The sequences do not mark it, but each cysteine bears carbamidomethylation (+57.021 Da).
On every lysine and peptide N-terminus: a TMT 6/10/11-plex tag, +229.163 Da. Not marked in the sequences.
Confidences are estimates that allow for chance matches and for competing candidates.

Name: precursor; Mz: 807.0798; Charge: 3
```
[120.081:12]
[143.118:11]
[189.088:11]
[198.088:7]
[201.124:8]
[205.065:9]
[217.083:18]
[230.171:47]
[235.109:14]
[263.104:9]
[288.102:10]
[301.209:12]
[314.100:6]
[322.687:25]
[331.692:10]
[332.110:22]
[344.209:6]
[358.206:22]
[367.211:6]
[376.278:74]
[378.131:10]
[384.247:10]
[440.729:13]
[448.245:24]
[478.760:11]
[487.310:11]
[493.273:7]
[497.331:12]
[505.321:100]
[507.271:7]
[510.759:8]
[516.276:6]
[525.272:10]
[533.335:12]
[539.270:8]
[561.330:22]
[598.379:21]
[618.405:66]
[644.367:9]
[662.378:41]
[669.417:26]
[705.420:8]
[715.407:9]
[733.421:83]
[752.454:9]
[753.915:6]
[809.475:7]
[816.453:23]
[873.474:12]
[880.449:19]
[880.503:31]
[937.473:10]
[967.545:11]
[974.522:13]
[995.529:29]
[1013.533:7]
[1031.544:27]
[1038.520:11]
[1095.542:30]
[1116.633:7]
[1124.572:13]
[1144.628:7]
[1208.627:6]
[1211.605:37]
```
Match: AM[Oxidation]ITAM[Oxidation]GTGISEDFDIEK
Confidence: almost certain, 99%
Chemical formula: C98[13C]8H173N21[15N]2O36S2
Monoisotopic mass: 2418.2064 Da
Explained intensity: 82%
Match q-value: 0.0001
Protein's organism: Desulfitobacterium hafniense
Fragment assignments:
```
[120.081:12] <immonium F>
[143.118:11] <n/a>
[189.088:11] <int SE-CO>
[198.088:7] <n/a>
[201.124:8] <int IS>
[205.065:9] <int M[Oxidation]G>
[217.083:18] <int SE>
[230.171:47] <cleaved tag>
[235.109:14] <int DF-CO>
[263.104:9] <int DF>
[288.102:10] <n/a>
[301.209:12] <b1>
[314.100:6] <int SED-H2O>
[322.687:25] <n/a>
[331.692:10] <n/a>
[332.110:22] <int SED>
[344.209:6] <n/a>
[358.206:22] <n/a>
[367.211:6] <n/a>
[376.278:74] <y1>
[378.131:10] <int DFD>
[384.247:10] <b2-CH4SO>
[440.729:13] <n/a>
[448.245:24] <b2>
[478.760:11] <n/a>
[487.310:11] <y2-H2O>
[493.273:7] <n/a>
[497.331:12] <b3-CH4SO>
[505.321:100] <y2>
[507.271:7] <n/a>
[510.759:8] <n/a>
[516.276:6] <n/a>
[525.272:10] <n/a>
[533.335:12] <a3>
[539.270:8] <n/a>
[561.330:22] <b3>
[598.379:21] <b4-CH4SO>
[618.405:66] <y3>
[644.367:9] <b4-H2O>
[662.378:41] <b4>
[669.417:26] <b5-CH4SO>
[705.420:8] <a5>
[715.407:9] <b5-H2O>
[733.421:83] <b5>
[752.454:9] <n/a>
[753.915:6] <n/a>
[809.475:7] <n/a>
[816.453:23] <b6-CH4SO>
[873.474:12] <b7-CH4SO>
[880.449:19] <b6>
[880.503:31] <y5>
[937.473:10] <b7>
[967.545:11] <n/a>
[974.522:13] <b8-CH4SO>
[995.529:29] <y6>
[1013.533:7] <n/a>
[1031.544:27] <b9-CH4SO>
[1038.520:11] <b8>
[1095.542:30] <b9>
[1116.633:7] <n/a>
[1124.572:13] <y7>
[1144.628:7] <b10-CH4SO>
[1208.627:6] <b10>
[1211.605:37] <y8>
```

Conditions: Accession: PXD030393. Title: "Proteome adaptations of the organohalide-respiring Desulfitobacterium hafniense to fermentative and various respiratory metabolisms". Source organism: Desulfitobacterium hafniense DCB-2. The sample: strain: DCB-2; material: cells; extract: OFF-Gel peptide fraction; fraction: 01. The protein sample was treated with trypsin for digestion. Acquisition details: instrument Orbitrap Fusion Lumos, fragmentation HCD.